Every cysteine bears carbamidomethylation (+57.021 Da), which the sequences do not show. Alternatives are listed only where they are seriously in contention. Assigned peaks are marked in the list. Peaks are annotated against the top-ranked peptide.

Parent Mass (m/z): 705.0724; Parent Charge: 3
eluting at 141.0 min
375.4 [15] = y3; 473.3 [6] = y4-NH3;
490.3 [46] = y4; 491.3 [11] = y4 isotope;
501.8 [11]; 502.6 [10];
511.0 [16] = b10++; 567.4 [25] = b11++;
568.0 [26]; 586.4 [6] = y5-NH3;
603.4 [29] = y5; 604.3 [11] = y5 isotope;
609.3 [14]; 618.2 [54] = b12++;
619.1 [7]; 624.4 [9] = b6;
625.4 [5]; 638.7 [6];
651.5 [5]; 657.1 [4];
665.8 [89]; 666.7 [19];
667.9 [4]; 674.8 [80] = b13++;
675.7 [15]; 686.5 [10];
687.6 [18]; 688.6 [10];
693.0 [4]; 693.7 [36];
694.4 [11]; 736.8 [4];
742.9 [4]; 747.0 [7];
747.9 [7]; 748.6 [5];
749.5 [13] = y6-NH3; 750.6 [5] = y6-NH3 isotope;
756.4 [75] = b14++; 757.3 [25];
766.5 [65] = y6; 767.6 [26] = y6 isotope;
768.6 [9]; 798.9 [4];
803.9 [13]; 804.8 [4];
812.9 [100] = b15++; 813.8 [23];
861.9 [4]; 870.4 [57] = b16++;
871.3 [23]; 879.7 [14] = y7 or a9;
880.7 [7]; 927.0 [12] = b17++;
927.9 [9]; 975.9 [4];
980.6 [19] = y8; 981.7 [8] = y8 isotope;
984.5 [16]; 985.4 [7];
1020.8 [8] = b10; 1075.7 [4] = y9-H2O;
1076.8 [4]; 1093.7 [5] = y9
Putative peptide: RLPSGLPVSLLTLYLDNNK
How sure: 99%
Mods: none
Source protein: Lumican (LUM, P51884)
Location: 198-216
Precursor neutral mass: 2112.195 Da
Specificity: one end was not made by the enzyme
Stretches of unproven order: R1-L6, P7-L10, N18-K19

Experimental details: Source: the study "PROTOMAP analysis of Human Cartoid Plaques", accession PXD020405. Taxonomy: Homo sapiens. Proteins were proteolysed with trypsin. The method of fragmentation was CID. Expect fragment mass errors of up to 0.5 m/z.